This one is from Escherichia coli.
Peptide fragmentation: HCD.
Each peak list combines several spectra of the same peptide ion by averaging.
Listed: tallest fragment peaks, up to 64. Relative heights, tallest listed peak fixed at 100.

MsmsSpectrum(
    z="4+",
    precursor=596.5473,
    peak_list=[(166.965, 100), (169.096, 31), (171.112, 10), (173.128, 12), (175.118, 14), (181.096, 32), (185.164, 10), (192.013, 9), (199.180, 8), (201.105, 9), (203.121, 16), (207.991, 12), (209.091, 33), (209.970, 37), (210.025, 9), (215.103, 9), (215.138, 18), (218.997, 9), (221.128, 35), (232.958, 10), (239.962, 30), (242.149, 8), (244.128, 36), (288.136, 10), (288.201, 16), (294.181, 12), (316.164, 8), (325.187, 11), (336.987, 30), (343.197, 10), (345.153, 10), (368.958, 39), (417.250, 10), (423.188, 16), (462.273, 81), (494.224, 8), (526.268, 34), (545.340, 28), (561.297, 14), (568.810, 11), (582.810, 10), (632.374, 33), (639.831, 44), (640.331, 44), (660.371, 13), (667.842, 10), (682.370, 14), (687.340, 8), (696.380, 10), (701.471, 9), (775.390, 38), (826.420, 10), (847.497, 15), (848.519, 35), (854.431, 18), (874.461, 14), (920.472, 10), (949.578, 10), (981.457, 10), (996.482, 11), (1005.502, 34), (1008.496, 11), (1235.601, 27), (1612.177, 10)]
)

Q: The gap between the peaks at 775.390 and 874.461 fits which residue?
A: Taking the difference yields 99.071, in agreement with valine (V), residue mass 99.068.

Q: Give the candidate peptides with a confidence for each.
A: EPVDAFFDKVMVMVDDKELR - near certain

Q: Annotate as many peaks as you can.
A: 175.118 -> y1; 209.091 -> b2-H2O; 288.201 -> y2; 343.197 -> int(DKV); 417.250 -> y3; 423.188 -> b4-H2O; 494.224 -> b5-H2O; 545.340 -> y4; 660.371 -> y5; 667.842 -> y11^2+; 775.390 -> y6; 854.431 -> y14-NH3^2+; 874.461 -> y7; 1005.502 -> y8; 1235.601 -> y10

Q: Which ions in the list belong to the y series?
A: y1, y2, y3, y4, y5, y6, y7, y8, y10 and y11.